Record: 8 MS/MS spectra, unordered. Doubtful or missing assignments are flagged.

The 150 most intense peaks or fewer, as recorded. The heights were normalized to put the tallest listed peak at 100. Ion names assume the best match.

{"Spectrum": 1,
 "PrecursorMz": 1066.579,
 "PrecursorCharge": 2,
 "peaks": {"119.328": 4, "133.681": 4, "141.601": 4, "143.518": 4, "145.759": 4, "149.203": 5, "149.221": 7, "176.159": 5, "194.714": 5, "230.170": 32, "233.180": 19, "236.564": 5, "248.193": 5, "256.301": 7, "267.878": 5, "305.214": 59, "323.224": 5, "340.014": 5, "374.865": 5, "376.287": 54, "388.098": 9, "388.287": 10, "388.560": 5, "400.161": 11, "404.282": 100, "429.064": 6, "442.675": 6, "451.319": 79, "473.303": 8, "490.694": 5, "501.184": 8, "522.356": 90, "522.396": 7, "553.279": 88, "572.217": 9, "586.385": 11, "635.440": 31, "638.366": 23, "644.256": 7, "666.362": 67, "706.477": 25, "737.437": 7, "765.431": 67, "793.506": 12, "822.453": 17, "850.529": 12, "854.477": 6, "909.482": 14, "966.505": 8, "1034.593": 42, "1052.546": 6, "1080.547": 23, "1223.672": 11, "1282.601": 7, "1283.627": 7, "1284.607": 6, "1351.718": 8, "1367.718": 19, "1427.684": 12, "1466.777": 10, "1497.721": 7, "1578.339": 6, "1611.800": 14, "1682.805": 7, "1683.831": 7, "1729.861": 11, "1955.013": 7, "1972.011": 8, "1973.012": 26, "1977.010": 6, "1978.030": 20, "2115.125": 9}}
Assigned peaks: 451.32 is y1, 522.36 is y2, 635.44 is y3, 706.48 is y4, 793.51 is y5, 850.53 is y6, 1223.67 is y9, 1367.72 is y11, 1466.78 is y12, 404.28 is b1, 553.28 is b2, 666.36 is b3, 765.43 is b4, 822.45 is b5, 909.48 is b6, 966.51 is b7, 1080.55 is b8, 1497.72 is b12, 1034.59 is y7-18, 376.29 is a1, 638.37 is a3, 737.44 is a4, 1052.55 is a8, 305.21 is tag ion
First choice: [+304.2071]-VC[+45.9877]IVGSGNW[+15.9949]GSAIAK[+304.2071] (low)

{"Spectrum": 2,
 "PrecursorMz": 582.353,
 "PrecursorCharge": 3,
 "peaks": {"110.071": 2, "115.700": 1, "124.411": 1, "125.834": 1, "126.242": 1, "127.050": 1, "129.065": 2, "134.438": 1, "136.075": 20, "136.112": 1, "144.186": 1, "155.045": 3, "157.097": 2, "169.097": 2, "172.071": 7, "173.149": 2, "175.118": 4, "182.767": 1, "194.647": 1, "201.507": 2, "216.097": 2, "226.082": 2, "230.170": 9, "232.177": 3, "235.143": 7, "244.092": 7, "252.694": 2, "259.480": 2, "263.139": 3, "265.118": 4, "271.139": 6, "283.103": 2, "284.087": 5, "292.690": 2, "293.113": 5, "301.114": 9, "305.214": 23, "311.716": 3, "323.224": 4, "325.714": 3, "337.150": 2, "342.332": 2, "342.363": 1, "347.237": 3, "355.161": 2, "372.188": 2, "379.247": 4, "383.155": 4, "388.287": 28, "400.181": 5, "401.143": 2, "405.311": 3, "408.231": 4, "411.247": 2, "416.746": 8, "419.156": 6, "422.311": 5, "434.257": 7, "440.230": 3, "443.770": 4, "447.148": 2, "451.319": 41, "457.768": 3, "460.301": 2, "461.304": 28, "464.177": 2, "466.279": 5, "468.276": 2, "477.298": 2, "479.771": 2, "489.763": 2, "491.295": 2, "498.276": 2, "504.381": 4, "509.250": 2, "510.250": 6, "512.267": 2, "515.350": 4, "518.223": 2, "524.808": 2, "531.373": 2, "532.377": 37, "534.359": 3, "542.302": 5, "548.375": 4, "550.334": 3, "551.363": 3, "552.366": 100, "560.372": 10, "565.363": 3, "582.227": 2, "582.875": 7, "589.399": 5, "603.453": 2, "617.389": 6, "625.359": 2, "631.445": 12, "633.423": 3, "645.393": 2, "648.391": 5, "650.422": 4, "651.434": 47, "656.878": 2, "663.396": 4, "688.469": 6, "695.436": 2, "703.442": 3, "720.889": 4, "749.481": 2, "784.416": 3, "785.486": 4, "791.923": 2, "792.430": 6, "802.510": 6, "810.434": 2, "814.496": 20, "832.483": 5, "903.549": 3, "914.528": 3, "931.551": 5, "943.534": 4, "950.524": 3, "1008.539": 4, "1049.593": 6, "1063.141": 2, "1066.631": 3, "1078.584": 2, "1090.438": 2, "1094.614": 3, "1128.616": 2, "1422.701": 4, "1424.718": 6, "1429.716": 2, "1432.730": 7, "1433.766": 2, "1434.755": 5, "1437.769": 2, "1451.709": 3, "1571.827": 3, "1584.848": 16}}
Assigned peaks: 451.32 is y1, 552.37 is y2, 651.43 is y3, 814.50 is y4, 943.53 is y5, 532.38 is b2, 631.45 is b3, 688.47 is b4, 802.51 is b5, 931.55 is b6, 466.28 is b6^2, 1094.61 is b7, 534.36 is y2-18, 633.42 is y3-18, 515.35 is b2-17, 785.49 is b5-17, 914.53 is b6-17, 457.77 is b6-17^2, 504.38 is a2, 603.45 is a3, 157.10 is internal VG, 172.07 is internal GN, 216.10 is internal NE-28, 226.08 is internal NE-18, 235.14 is internal YV-28, 244.09 is internal NE, 263.14 is internal YV, 265.12 is internal EY-28, 271.14 is internal VGN, 283.10 is internal GNE-18, 293.11 is internal EY, 301.11 is internal GNE, 400.18 is internal VGNE, 464.18 is internal GNEY, 589.40 is internal K(+304.21)VG, 703.44 is internal K(+304.21)VGN, 136.08 is immonium Y, 305.21 is tag ion
First choice: VK(+304.21)VGNEYVTK(+304.21) (very high)
Mods: a TMTpro tag on K2 and a TMTpro tag on K10 | Calculated mass: 1744.0380 Da

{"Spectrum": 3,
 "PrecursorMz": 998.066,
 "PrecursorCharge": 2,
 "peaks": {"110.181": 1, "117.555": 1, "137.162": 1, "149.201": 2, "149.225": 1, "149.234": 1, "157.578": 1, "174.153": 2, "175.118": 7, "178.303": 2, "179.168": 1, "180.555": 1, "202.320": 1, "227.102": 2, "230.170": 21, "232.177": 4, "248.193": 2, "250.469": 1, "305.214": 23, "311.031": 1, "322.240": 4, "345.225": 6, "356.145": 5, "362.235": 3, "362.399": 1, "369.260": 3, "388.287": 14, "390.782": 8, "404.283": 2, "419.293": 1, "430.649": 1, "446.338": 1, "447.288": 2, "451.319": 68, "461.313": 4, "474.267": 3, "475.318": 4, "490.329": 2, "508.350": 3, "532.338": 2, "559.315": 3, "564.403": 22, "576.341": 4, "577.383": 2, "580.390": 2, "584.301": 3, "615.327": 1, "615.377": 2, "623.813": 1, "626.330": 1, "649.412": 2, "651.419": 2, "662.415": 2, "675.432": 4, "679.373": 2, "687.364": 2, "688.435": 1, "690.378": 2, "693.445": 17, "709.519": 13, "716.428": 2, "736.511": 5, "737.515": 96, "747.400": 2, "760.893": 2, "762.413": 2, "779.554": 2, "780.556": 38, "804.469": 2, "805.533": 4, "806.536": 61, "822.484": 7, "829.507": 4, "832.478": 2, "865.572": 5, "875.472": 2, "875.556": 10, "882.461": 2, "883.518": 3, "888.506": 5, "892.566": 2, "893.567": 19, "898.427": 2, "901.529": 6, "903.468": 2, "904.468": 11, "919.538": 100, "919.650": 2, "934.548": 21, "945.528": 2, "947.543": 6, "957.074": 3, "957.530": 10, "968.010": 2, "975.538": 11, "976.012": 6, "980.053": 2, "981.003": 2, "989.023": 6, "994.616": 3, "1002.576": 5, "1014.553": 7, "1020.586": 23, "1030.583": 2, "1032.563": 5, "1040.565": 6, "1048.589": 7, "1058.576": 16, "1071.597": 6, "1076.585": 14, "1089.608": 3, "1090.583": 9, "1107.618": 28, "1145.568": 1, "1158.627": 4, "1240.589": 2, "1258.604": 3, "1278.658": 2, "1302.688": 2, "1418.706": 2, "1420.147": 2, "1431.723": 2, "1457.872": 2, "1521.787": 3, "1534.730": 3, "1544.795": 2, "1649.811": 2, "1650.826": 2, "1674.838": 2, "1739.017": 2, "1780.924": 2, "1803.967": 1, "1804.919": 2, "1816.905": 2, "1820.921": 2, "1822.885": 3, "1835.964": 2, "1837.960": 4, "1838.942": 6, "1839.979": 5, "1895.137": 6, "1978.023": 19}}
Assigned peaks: 451.32 is y1, 564.40 is y2, 693.45 is y3, 822.48 is y4, 919.54 is y5, 1020.59 is y6, 1107.62 is y7, 1258.60 is y8, 737.52 is b1, 888.51 is b2, 975.54 is b3, 1076.59 is b4, 1302.69 is b6, 1431.72 is b7, 1544.80 is b8, 675.43 is y3-18, 804.47 is y4-18, 901.53 is y5-18, 1002.58 is y6-18, 1089.61 is y7-18, 1090.58 is y7-17, 957.53 is b3-18, 1058.58 is b4-18, 709.52 is a1, 947.54 is a3, 1048.59 is a4, 227.10 is internal PE, 356.15 is internal PEE, 305.21 is tag ion
First choice: [+304.2071]-K[+304.2071]C[+47.9847]STPEEIK[+304.2071] (low)

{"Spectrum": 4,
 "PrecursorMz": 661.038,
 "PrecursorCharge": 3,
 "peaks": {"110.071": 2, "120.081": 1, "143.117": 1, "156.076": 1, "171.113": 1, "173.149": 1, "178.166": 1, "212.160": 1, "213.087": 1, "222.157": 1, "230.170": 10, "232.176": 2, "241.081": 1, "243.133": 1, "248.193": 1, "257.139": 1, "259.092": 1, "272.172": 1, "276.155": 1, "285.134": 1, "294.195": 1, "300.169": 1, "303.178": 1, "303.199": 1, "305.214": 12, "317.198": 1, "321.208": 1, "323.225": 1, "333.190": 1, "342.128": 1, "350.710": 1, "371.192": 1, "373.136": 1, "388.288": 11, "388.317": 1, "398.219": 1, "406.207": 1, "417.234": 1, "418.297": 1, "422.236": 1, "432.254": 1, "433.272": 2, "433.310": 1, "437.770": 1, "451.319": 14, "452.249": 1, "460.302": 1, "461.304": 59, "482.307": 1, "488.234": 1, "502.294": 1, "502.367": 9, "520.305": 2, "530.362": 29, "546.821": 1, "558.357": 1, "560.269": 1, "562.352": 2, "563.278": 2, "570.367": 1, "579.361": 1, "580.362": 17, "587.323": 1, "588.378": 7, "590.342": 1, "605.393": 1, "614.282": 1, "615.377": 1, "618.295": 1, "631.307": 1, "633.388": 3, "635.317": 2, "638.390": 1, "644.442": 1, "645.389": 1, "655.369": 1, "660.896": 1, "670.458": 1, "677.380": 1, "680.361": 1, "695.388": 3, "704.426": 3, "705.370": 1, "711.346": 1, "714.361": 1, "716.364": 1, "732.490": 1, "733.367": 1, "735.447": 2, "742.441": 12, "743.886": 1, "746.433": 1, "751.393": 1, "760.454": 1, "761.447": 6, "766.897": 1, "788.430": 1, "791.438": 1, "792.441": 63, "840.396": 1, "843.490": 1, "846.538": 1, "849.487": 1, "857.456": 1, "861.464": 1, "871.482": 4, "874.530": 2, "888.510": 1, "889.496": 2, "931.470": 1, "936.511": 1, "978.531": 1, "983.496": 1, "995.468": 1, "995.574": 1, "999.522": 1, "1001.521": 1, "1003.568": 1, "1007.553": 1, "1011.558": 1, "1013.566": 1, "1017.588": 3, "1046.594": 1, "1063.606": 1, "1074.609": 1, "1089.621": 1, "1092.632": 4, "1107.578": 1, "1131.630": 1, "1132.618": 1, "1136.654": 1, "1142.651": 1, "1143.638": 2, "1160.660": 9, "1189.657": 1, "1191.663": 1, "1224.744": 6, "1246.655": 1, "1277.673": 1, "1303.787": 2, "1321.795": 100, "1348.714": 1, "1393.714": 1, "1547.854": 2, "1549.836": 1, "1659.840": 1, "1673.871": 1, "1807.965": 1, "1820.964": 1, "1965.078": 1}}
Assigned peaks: 451.32 is y1, 588.38 is y2, 735.45 is y3, 849.49 is y4, 978.53 is y5, 1107.58 is y6, 1277.67 is y8, 1348.71 is y9, 433.27 is b1, 520.31 is b2, 633.39 is b3, 704.43 is b4, 761.45 is b5, 874.53 is b6, 1003.57 is b7, 1132.62 is b8, 1246.66 is b9, 1393.71 is b10, 433.31 is y1-18, 570.37 is y2-18, 502.29 is b2-18, 615.38 is b3-18, 605.39 is a3, 846.54 is a6, 110.07 is immonium H, 120.08 is immonium F, 305.21 is tag ion
First choice: (+304.21)-QSIAGLEENFHK(+304.21) (high)
Mods: a TMTpro tag on the N-terminus and a TMTpro tag on K12 | Calculated mass: 1980.0926 Da

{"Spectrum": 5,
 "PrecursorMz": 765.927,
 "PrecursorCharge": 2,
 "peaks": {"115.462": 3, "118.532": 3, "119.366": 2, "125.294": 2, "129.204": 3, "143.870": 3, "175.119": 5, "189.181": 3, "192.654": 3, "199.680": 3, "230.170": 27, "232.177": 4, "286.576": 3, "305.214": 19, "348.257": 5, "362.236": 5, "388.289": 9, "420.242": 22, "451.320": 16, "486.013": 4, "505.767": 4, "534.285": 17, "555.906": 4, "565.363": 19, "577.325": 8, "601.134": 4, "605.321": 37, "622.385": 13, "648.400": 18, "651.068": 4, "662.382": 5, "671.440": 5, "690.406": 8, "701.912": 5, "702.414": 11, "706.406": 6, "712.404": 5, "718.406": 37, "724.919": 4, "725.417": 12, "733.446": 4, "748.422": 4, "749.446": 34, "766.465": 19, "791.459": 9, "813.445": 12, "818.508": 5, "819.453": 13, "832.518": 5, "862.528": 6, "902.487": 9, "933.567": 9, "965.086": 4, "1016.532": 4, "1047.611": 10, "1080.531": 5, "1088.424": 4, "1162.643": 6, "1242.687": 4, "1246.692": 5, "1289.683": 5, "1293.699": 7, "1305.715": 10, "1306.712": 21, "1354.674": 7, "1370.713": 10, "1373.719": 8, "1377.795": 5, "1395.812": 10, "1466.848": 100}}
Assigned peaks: 451.32 is y1, 565.36 is y2, 712.40 is y3, 813.45 is y4, 420.24 is b1, 534.29 is b2, 605.32 is b3, 718.41 is b4, 819.45 is b5, 1080.53 is b7, 648.40 is y3-64, 749.45 is y4-64, 862.53 is y5-64, 933.57 is y6-64, 1047.61 is y7-64, 902.49 is b6-64, 1016.53 is b7-64, 577.33 is a3, 690.41 is a4, 791.46 is a5, 305.21 is tag ion
First choice: (+304.21)-N(+0.98)NAITM(+15.99)NK(+304.21) (very high)
Mods: a TMTpro tag on the N-terminus, deamidation on N1, oxidation on M6 and a TMTpro tag on K8 | Calculated mass: 1529.8369 Da

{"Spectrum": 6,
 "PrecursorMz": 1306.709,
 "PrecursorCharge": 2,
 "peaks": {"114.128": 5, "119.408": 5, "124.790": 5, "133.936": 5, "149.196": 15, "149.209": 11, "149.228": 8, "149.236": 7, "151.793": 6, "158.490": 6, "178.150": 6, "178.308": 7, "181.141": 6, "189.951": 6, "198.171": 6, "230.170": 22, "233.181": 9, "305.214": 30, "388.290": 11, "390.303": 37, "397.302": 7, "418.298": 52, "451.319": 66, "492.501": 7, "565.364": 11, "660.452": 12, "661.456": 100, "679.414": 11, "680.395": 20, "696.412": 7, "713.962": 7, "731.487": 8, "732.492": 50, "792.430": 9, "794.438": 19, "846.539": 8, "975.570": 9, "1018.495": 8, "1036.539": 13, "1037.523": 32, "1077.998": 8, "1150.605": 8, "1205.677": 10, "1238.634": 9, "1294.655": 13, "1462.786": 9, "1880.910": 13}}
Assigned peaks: 451.32 is y1, 661.46 is y3, 732.49 is y4, 846.54 is y5, 975.57 is y6, 1205.68 is y8, 1462.79 is y11, 418.30 is b1, 565.36 is b2, 679.41 is b3, 794.44 is b4, 1037.52 is b7, 1150.61 is b8, 1294.66 is b10, 1880.91 is b15, 390.30 is a1, 305.21 is tag ion
First choice: (+304.21)-IFNN(+0.98)GADLSGITEENAPLK(+304.21) (low) or (+304.21)-IFN(+0.98)NGADLSGITEENAPLK(+304.21) (low)

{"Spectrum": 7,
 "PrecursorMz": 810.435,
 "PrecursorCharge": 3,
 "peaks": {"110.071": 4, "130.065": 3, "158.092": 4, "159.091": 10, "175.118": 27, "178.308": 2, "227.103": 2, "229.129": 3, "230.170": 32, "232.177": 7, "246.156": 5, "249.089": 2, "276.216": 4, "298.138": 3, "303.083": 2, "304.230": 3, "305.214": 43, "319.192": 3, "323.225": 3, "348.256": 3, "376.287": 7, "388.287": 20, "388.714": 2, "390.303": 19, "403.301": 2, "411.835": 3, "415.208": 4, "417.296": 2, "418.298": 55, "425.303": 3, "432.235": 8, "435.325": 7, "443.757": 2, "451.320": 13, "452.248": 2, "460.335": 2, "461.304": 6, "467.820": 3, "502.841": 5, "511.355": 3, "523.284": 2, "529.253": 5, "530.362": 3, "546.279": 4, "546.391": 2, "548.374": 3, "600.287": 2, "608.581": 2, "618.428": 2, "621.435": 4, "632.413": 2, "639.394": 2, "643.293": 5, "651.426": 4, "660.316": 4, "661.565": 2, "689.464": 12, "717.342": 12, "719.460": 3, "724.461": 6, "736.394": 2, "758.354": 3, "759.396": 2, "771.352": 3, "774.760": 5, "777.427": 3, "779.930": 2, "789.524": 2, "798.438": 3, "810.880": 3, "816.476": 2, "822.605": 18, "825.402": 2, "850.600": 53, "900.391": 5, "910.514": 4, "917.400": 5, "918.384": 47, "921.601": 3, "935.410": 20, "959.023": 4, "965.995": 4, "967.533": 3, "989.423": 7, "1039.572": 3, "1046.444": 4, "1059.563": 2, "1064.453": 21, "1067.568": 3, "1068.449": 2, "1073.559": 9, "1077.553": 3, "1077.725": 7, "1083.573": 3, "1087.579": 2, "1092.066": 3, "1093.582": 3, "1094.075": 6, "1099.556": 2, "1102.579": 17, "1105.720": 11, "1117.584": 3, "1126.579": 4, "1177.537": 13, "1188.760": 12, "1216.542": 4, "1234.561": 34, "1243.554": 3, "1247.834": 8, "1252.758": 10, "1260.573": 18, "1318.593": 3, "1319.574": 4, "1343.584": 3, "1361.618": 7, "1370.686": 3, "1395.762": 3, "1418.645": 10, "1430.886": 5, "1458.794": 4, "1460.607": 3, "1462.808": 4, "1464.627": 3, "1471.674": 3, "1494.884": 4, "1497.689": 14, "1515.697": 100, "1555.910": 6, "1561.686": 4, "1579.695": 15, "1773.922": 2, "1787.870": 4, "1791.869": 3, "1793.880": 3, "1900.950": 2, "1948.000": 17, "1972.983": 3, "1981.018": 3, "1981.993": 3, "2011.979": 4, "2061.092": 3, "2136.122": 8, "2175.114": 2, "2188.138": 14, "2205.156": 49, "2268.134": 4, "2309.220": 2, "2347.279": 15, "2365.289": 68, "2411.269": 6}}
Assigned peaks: 175.12 is y1, 246.16 is y2, 432.24 is y3, 546.28 is y4, 660.32 is y5, 717.34 is y6, 935.41 is y7, 1064.45 is y8, 1177.54 is y9, 1579.70 is y13, 2011.98 is y14, 418.30 is b1, 850.60 is b2, 502.84 is b4^2, 1105.72 is b5, 1252.76 is b6, 1494.88 is b8, 158.09 is y1-17, 229.13 is y2-17, 415.21 is y3-17, 529.25 is y4-17, 643.29 is y5-17, 918.38 is y7-17, 1046.44 is y8-18, 1260.57 is y10-64, 1361.62 is y11-64, 1418.65 is y12-64, 1464.63 is y12-18, 1515.70 is y13-64, 1561.69 is y13-18, 1948.00 is y14-64, 1188.76 is b6-64, 1430.89 is b8-64, 1981.02 is b12-17, 1083.57 is b13-18^2, 390.30 is a1, 822.61 is a2, 1077.73 is a5, 159.09 is immonium W, 305.21 is tag ion
First choice: (+304.21)-LK(+304.21)PGTM(+15.99)IEW(+31.99)GNNWAR (high)
Mods: a TMTpro tag on the N-terminus, a TMTpro tag on K2, oxidation on M6 and dioxidation on W9 | Calculated mass: 2428.2818 Da

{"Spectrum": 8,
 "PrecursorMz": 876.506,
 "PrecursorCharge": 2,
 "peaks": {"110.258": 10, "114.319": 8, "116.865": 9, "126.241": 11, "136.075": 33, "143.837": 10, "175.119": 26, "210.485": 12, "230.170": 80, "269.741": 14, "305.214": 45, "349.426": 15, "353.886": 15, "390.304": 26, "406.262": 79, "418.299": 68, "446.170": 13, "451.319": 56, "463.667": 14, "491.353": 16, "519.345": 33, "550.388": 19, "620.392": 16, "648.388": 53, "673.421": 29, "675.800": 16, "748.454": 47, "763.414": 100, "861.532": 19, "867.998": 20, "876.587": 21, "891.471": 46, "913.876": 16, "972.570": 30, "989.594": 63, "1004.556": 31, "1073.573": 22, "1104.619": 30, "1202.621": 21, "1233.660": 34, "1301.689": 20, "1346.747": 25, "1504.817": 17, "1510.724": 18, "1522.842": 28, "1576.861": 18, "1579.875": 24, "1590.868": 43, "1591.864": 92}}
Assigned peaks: 451.32 is y1, 550.39 is y2, 748.45 is y4, 861.53 is y5, 989.59 is y6, 1104.62 is y7, 1233.66 is y8, 1346.75 is y9, 406.26 is b1, 519.35 is b2, 648.39 is b3, 763.41 is b4, 891.47 is b5, 1004.56 is b6, 1073.57 is b7, 1202.62 is b8, 1301.69 is b9, 972.57 is y6-17, 491.35 is a2, 620.39 is a3, 868.00 is prec-17^2, 305.21 is tag ion
First choice: (+304.21)-TLEDQLS(-18.01)EVK(+304.21) (low) or (+304.21)-TLEDQLSE(-18.01)VK(+304.21) (very low)

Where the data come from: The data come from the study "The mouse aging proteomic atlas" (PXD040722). Material from Mus musculus was analysed. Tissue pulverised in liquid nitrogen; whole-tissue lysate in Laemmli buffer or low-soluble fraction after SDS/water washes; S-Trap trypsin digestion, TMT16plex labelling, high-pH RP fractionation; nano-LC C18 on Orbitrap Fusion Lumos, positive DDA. The enzyme used for digestion was trypsin. Tandem mass spectra were obtained on Orbitrap Fusion Lumos.